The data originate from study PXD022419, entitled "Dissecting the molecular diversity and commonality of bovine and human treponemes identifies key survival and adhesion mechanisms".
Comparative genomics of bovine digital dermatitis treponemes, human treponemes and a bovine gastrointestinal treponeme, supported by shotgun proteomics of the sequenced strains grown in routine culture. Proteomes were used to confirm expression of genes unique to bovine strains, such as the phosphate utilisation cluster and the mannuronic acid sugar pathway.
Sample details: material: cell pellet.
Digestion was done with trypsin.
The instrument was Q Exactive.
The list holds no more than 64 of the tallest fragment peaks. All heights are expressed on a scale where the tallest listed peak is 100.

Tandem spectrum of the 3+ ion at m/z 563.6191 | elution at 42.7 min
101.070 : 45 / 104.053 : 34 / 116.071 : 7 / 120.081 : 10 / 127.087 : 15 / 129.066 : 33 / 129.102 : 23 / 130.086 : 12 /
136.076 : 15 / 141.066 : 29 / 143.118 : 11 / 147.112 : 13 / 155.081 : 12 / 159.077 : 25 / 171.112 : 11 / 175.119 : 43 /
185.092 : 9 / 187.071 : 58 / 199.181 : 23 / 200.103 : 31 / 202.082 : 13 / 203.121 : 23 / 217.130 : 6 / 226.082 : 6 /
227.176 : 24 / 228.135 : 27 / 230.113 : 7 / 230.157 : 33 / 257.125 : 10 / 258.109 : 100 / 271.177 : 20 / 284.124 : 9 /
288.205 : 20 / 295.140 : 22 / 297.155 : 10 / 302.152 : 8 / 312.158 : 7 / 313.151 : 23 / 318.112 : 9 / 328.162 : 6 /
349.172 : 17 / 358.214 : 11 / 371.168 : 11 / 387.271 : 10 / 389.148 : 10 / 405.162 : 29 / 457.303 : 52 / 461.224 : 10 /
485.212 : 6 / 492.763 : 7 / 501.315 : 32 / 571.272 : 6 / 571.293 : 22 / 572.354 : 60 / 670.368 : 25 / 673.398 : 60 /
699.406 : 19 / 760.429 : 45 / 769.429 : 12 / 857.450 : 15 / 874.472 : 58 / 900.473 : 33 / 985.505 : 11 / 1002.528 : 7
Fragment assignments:
y1 +R 175.119
y2 +L 288.205
y3 +V 387.271
y4 +N 501.315
y5 +A 572.354
y6 +T 673.398
y7 +S 760.429
y8 +N 874.472
y9 +Q 1002.528
b2 +AD 187.071
b3 +A 258.109
b4 +M 389.148
y2-NH3 271.177
y8-NH3 857.450
y9-NH3 985.505
y9-H2O++ 492.763
a2 159.077
a3 230.113
int. AG 129.066
int. VA-CO 143.118
int. VA 171.112
int. AQ 200.103
int. NS 202.082
int. VAG 228.135
int. GAQ 257.125
int. AMV 302.152
int. DAM 318.112
int. AGAQ 328.162
int. GAQN 371.168
imm(Q) 101.070
imm(M) 104.053
Suggested sequence: ADAMVAGAQNSTANVLR
Match probability: 0.99
PTMs: none
Theoretical neutral mass: 1687.8312 Da
Precursor mass error: +2.5 ppm
Backbone bonds with an ion: 12 of 16
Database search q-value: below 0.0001
Protein match: Phosphate acetyltransferase (pta, A0A0B7GS72)